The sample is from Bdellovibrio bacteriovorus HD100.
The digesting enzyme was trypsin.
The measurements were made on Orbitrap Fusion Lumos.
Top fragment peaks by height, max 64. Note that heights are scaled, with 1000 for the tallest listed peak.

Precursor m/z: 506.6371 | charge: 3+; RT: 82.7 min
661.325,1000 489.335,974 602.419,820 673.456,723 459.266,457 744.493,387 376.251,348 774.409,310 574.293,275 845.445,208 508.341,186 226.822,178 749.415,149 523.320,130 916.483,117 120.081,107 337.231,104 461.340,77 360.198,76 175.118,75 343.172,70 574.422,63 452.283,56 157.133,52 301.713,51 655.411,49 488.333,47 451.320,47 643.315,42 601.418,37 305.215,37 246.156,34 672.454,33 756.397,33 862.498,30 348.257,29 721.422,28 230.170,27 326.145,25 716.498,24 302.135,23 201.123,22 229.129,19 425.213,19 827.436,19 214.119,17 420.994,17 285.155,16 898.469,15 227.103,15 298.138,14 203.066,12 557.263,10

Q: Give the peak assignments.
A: 175.118 [y1 +R]; 246.156 [y2 +A]; 360.198 [y3 +N]; 459.266 [y4 +V]; 574.293 [y5 +D]; 661.325 [y6 +S]; 774.409 [y7 +L]; 845.445 [y8 +A]; 916.483 [y9 +A]; 376.251 [b1 +[TMTpro]-A]; 489.335 [b2 +L]; 602.419 [b3 +I]; 673.456 [b4 +A]; 744.493 [b5 +A]; 229.129 [y2-NH3]; 343.172 [y3-NH3]; 557.263 [y5-NH3]; 643.315 [y6-H2O]; 756.397 [y7-H2O]; 827.436 [y8-H2O]; 898.469 [y9-H2O]; 348.257 [a1]; 461.340 [a2]; 574.422 [a3]; 716.498 [a5]; 201.123 [int LS]; 203.066 [int SD]; 214.119 [int VN]; 285.155 [int VNA]; 302.135 [int SDV]; 305.215 [tag ion]

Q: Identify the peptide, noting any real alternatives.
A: [TMTpro]-ALIAALSDVNAR
Probability: 99%

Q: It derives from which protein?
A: 3-isopropylmalate dehydrogenase (leuB, Q6MNJ0), residues 299 to 310.

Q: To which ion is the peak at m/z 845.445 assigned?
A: What appears at m/z 845.445 is y8, namely the last 8 residues (ALSDVNAR), charge 1+.

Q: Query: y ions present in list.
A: y1, y2, y3, y4, y5, y6, y7, y8 and y9.